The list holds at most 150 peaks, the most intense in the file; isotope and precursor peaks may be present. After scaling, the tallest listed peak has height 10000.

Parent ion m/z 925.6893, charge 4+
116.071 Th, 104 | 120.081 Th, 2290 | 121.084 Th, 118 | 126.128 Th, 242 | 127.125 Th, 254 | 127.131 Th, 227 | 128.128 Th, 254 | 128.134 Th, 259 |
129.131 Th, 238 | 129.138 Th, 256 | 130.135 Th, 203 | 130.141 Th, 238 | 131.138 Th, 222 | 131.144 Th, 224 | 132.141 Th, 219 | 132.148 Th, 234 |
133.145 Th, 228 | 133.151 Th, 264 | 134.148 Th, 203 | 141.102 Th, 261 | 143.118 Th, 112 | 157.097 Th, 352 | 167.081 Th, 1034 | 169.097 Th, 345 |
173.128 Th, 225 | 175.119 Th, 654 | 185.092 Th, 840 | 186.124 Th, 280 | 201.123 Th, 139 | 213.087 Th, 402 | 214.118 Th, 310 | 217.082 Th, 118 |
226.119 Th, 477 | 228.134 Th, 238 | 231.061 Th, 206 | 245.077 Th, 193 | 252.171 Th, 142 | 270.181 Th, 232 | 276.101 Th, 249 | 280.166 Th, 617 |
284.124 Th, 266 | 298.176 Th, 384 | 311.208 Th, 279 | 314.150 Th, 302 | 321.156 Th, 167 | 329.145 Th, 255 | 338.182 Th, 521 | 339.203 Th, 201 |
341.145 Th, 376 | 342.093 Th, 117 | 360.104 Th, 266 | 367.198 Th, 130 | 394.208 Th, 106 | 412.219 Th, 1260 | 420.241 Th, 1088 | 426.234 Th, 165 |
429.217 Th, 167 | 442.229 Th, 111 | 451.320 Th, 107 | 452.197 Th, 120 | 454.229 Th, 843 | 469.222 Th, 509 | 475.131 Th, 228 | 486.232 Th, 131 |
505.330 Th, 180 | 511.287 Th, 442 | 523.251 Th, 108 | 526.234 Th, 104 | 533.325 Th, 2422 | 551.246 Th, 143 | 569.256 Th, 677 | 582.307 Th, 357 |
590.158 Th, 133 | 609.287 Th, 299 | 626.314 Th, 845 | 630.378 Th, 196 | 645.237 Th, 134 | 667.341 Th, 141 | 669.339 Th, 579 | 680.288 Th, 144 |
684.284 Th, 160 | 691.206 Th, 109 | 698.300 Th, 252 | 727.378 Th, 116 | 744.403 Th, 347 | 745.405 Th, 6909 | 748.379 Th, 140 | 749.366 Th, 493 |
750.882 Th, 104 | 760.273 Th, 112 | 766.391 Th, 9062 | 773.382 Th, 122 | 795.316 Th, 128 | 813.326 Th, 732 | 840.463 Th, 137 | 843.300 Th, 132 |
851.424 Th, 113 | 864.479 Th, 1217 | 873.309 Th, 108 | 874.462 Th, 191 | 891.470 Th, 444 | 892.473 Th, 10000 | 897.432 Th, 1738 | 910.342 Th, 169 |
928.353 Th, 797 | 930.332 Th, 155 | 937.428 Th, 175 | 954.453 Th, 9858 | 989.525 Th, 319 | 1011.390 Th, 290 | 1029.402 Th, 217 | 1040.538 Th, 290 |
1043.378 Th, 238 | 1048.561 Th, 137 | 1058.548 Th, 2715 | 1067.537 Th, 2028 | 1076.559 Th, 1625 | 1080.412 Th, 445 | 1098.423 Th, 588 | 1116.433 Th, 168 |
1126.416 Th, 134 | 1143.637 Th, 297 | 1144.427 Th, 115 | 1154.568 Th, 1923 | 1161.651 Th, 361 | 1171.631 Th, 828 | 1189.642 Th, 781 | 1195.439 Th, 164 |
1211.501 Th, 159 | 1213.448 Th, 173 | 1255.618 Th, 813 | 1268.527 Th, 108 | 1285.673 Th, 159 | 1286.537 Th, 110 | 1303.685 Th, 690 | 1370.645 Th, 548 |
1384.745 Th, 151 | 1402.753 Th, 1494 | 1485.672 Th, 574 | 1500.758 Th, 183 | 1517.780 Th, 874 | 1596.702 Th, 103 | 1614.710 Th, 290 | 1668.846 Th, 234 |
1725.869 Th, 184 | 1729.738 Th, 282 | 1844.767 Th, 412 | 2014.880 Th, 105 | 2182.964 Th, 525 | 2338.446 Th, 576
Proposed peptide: [TMTpro]-DLPDFPSINVDPAGLDDEDDTSIGMPSLMYR
Assignment confidence: very strong
Chemical formula: C154[13C]7H248N36[15N]2O57S2
Calculated monoisotopic mass: 3698.7292 Da
Precursor error: -0.3 ppm
Share of listed intensity explained: 88%
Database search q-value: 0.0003
Protein: Fam134c protein (Retreg3, B2GV94)
Species: Rattus norvegicus
Labelled peaks: F immonium = 120.081 | F immonium isotope = 121.084 | reporter ion = 126.128 | reporter ion = 127.125 | reporter ion = 127.131 | reporter ion = 128.128 | reporter ion = 128.134 | reporter ion = 129.131 | reporter ion = 129.138 | reporter ion = 130.135 | reporter ion = 130.141 | reporter ion = 131.138 | reporter ion = 131.144 | reporter ion = 132.141 | reporter ion = 132.148 | reporter ion = 133.145 | reporter ion = 133.151 | reporter ion = 134.148 | internal PA-28 = 141.102 | internal PS-28 = 157.097 | internal PS-18 = 167.081 | internal PA = 169.097 | internal SI-28 = 173.128 | y1 = 175.119 | internal PS = 185.092 | internal NV-28 = 186.124 | internal SI = 201.123 | internal PD = 213.087 | internal NV = 214.118 | internal DT = 217.082 | internal PAG = 226.119 | internal IN = 228.134 | internal DD = 231.061 | internal DE = 245.077 | internal PSI-18 = 280.166 | internal DPA = 284.124 | internal PSI = 298.176 | y2-17 = 321.156 | internal NVD = 329.145 | y2 = 338.182 | internal PAGL = 339.203 | internal DPAG = 341.145 | internal DDE-18 = 342.093 | internal DDE = 360.104 | internal PSIN = 412.219 | b1 = 420.241 | internal MPSL = 429.217 | internal INVD = 442.229 | y3-17 = 452.197 | internal PAGLD = 454.229 | y3 = 469.222 | internal DDED = 475.131 | a2 = 505.330 | internal PSINV = 511.287 | b2 = 533.325 | internal PAGLDD = 569.256 | y4 = 582.307 | internal PSINVD = 626.314 | b3 = 630.378 | y5 = 669.339 | b4 = 745.405 | y6-18 = 748.379 | y6-17 = 749.366 | y6 = 766.391 | a5 = 864.479 | b5-18 = 874.462 | b5 = 892.473 | y7 = 897.432 | y8-17 = 937.428 | y8 = 954.453 | b6 = 989.525 | a7 = 1048.561 | b7-18 = 1058.548 | y9 = 1067.537 | b7 = 1076.559 | y10 = 1154.568 | a8 = 1161.651 | b8-18 = 1171.631 | b8 = 1189.642 | y11 = 1255.618 | b9-18 = 1285.673 | b9 = 1303.685 | y12 = 1370.645 | b10-18 = 1384.745 | b10 = 1402.753 | y13 = 1485.672 | b11-17 = 1500.758 | b11 = 1517.780 | y14-18 = 1596.702 | y14 = 1614.710 | b13-17 = 1668.846 | b14-17 = 1725.869 | y15 = 1729.738 | y16 = 1844.767 | y18 = 2014.880 | y20 = 2182.964

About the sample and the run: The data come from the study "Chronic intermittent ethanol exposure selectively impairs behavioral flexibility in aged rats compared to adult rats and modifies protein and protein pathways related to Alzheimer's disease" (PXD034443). The sample derives from Rattus norvegicus. Sample details: material: hippocampus; time: young adult (8 weeks old at start); tmt mix: ethanol gavage and water gavage rats; fraction: 18. Digested with trypsin. Run on Q Exactive HF.